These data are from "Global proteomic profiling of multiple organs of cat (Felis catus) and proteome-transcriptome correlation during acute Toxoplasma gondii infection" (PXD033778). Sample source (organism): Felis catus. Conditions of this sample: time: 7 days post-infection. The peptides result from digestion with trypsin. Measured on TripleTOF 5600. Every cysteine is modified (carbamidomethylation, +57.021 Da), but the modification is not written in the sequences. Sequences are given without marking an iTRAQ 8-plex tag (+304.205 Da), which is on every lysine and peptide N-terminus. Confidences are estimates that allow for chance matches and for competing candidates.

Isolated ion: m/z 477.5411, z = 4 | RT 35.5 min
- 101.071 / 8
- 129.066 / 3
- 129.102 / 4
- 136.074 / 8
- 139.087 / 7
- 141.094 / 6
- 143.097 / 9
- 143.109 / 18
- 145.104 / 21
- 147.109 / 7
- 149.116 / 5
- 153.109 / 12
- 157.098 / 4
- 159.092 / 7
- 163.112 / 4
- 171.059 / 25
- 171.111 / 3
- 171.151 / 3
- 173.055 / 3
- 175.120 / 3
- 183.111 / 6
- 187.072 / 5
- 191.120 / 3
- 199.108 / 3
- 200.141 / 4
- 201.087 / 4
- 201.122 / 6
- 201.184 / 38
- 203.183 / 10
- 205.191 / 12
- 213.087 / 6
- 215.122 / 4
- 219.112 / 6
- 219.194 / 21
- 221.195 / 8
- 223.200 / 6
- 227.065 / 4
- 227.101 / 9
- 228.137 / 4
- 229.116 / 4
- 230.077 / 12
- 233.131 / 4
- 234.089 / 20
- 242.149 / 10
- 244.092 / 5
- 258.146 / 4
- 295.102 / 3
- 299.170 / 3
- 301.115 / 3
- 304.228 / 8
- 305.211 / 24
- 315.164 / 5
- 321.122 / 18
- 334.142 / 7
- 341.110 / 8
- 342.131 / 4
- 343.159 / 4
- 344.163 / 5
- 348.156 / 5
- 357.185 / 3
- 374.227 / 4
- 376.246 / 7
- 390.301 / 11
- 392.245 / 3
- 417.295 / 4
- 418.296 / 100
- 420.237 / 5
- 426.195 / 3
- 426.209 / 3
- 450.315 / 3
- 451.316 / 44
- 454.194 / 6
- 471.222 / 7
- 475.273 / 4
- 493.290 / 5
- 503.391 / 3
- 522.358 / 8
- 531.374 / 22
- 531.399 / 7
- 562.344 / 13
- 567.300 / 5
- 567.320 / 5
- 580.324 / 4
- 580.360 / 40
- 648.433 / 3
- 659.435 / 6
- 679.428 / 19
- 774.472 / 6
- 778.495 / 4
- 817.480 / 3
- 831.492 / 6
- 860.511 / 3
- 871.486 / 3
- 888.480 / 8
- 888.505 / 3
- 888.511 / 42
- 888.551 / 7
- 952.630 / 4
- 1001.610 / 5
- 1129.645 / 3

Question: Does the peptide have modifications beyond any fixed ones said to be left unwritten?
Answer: No, nothing to report.

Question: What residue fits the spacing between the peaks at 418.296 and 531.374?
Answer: Taking the difference yields 113.078, in agreement with leucine or isoleucine (L/I), residue mass 113.084.

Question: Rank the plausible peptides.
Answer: ILQDGGLQVVEK
Confidence in the match: 99%

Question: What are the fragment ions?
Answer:
mz,ion
418.296,b1+
451.316,y1+
888.511,b6+
580.360,y2+
305.211,intact tag
531.374,b2+
679.428,y3+
562.344,y2-H2O+
230.077,int DGG
390.301,a1+
101.071,imm. Q
888.551,y5-H2O+
659.435,b3+
774.472,b4+
831.492,b5+
1001.610,b7+
343.159,int DGGL
778.495,y4+
301.115,int QDG
503.391,a2+
871.486,b6-NH3+
299.170,int GLQ
1129.645,b8+
860.511,a6+